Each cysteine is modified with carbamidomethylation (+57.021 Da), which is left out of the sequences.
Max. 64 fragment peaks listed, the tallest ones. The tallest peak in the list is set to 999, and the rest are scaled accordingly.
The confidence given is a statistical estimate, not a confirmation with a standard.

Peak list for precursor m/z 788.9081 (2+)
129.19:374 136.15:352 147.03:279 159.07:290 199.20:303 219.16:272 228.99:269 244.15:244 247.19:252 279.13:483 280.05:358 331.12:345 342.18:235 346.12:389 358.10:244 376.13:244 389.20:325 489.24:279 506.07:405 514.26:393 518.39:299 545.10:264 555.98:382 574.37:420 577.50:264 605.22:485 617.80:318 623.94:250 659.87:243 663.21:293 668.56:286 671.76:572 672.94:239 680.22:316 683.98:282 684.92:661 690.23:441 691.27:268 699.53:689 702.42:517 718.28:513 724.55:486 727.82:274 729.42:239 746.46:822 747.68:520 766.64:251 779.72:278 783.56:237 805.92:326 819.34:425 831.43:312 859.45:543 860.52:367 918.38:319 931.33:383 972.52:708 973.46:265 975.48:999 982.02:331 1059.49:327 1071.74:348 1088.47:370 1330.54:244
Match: (-17.03)-QPHCVLLLDEIEK (near certain)
Modified residues: cyclisation to pyroglutamate on the N-terminus; Calculated mass: 1575.7967 Da; Matched intensity: 33%; Backbone bonds with an ion: 9 of 12; Order not shown by the fragments: Q1-P2, L8-D9, I11-E12
What each peak is: 147.03 [y1], 346.12 [b3], 389.20 [y3], 489.24 [b4-NH3], 506.07 [b4], 518.39 [y4], 605.22 [b5], 684.92 [y11^2+], 718.28 [b6], 729.42 [y6-NH3], 746.46 [y6], 779.72 [prec-H2O^2+], 831.43 [b7], 859.45 [y7], 860.52 [y7 isotope], 972.52 [y8], 973.46 [y8 isotope], 1059.49 [b9], 1071.74 [y9]

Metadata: Peptides were produced with trypsin as the protease. The instrument was Orbitrap Fusion, and the fragmentation method was HCD. Fragment m/z values are accurate only to about 0.5.